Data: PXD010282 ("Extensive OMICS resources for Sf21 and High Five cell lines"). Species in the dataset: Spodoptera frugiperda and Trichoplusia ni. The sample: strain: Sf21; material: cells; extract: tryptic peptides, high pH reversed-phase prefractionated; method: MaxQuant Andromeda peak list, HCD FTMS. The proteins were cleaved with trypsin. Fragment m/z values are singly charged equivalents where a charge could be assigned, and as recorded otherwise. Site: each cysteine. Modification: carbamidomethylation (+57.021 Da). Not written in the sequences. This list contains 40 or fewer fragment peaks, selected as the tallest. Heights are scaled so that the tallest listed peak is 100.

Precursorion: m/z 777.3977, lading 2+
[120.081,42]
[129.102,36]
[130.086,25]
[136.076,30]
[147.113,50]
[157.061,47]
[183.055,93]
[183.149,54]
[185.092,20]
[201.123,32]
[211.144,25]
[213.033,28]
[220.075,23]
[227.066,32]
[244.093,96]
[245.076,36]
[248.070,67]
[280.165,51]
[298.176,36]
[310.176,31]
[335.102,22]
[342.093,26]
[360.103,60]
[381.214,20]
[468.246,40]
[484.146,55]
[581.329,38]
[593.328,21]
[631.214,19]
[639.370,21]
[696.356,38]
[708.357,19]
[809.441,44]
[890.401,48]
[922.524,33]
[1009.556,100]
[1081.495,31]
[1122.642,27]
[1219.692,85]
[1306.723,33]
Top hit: SCSPLSLLDLSAYK, probability 99%
PTMs: only the fixed ones
Precursor error: +0.1 ppm
Intensity explained: 60%
Matched peaks:
147.113,y1
310.176,y2
381.214,y3
468.246,y4
581.329,y5
696.356,y6
809.441,y7
922.524,y8
1009.556,y9
1122.642,y10
1219.692,y11
1306.723,y12
248.070,b2
335.102,b3
129.102,y1-H2O
130.086,y1-NH3
220.075,a2
183.149,PL-CO internal
185.092,SP internal
201.123,LS internal
211.144,PL internal
280.165,SPL-H2O internal
298.176,SPL internal
639.370,PLSLLD internal
136.076,imm Y